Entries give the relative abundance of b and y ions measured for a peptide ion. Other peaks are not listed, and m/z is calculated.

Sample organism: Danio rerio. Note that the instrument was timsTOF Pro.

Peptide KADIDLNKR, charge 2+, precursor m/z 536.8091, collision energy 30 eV
303.214	15	y2+
315.166	88	b3+
417.257	35	y3+
428.250	24	b4+
530.341	89	y4+
543.277	26	b5+
645.368	53	y5+
656.361	16	b6+
758.452	100	y6+
770.404	31	b7+
873.479	29	y7+
898.499	33	b8+
944.516	47	y8+

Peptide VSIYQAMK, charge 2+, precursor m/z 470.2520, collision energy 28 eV
278.153	25	y2+
300.192	5	b3+
349.190	49	y3+
477.249	57	y4+
591.314	10	b5+
640.312	100	y5+
662.351	8	b6+
753.396	38	y6+
793.391	10	b7+
840.428	88	y7+

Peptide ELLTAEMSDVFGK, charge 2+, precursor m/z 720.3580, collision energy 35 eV
351.203	100	y3+
356.218	67	b3+
457.266	92	b4+
565.298	87	y5+
652.330	40	y6+
783.371	81	y7+
912.413	62	y8+
983.450	62	y9+
1084.498	17	y10+
1197.582	19	y11+

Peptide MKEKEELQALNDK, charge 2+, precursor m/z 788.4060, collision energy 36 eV
260.143	91	b2+
376.183	31	y3+
389.185	89	b3+
560.304	20	y5+
646.323	91	b5+
688.362	53	y6+
775.365	60	b6+
801.446	24	y7+
888.450	100	b7+
1059.532	78	y9+
1200.629	47	b10+

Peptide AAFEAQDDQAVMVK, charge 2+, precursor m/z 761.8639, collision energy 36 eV
246.181	57	y2+
290.150	60	b3+
377.222	100	y3+
419.193	89	b4+
476.290	69	y4+
490.230	75	b5+
547.327	71	y5+
618.288	20	b6+
675.386	30	y6+
733.315	27	b7+
790.413	56	y7+
848.342	7	b8+
905.440	42	y8+
976.401	7	b9+
1033.498	69	y9+
1047.438	7	b10+
1104.535	18	y10+
1146.506	7	b11+
1233.578	29	y11+

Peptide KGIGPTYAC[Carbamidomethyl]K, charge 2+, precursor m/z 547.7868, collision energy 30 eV
186.124	53	b2+
299.208	36	b3+
307.143	100	y2+
356.229	35	b4+
378.181	42	y3+
453.282	38	b5+
541.244	58	y4+
554.330	39	b6+
642.292	34	y5+
717.393	20	b7+
739.344	36	y6+
788.430	30	b8+
796.366	33	y7+
909.450	26	y8+
948.461	21	b9+
966.471	39	y9+

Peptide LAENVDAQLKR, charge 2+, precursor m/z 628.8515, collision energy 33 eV
303.214	21	y2+
314.171	17	b3+
416.298	16	y3+
428.214	4	b4+
527.282	21	b5+
544.357	19	y4+
615.394	90	y5+
642.309	13	b6+
730.421	100	y6+
829.489	25	y7+
841.405	8	b8+
943.532	28	y8+
954.489	9	b9+
1072.575	18	y9+
1143.612	17	y10+

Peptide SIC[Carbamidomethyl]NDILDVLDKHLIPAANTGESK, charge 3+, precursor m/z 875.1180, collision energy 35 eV
234.145	5	y2+
361.154	6	b3+
363.187	10	y3+
437.717	16	y9++
475.197	2	b4+
521.257	11	y5+
590.224	2	b5+
683.378	13	y13++
703.308	7	b6+
706.337	5	y7+
740.891	11	y14++
762.380	12	b13++
777.374	7	y8+
816.392	6	b7+
818.922	8	b14++
846.968	15	y16++
874.427	14	y9+
875.464	100	b15++
904.481	13	y17++
931.419	13	b8+
959.509	7	b17++
961.023	12	y18++
987.511	2	y10+
1017.565	17	y19++
1075.079	4	y20++
1100.595	7	y11+
1132.100	11	y21++
1195.605	6	b22++
1212.115	5	y22++
1237.654	9	y12+

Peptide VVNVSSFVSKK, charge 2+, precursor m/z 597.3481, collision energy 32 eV
275.208	16	y2+
313.187	60	b3+
362.240	100	y3+
412.255	24	b4+
461.308	34	y4+
499.287	13	b5+
586.320	13	b6+
608.377	19	y5+
695.409	59	y6+
733.388	5	b7+
782.441	63	y7+
881.509	26	y8+
919.488	5	b9+
995.552	36	y9+
1094.620	5	y10+

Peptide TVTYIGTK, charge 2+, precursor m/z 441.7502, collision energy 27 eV
305.182	78	y3+
418.266	40	y4+
465.234	16	b4+
581.329	71	y5+
682.377	100	y6+
781.445	47	y7+

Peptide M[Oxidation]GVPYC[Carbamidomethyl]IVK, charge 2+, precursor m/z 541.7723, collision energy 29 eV
205.064	100	b2+
304.133	52	b3+
359.265	36	y3+
519.296	34	y4+
682.359	28	y5+
779.412	80	y6+
878.480	88	y7+
935.502	70	y8+

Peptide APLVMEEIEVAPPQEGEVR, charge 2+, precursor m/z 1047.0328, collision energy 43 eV
717.353	21	y6+
770.375	45	b7+
911.458	19	y8+
982.495	100	y9+
1111.570	67	b10+
1182.608	66	b11+
1210.606	13	y11+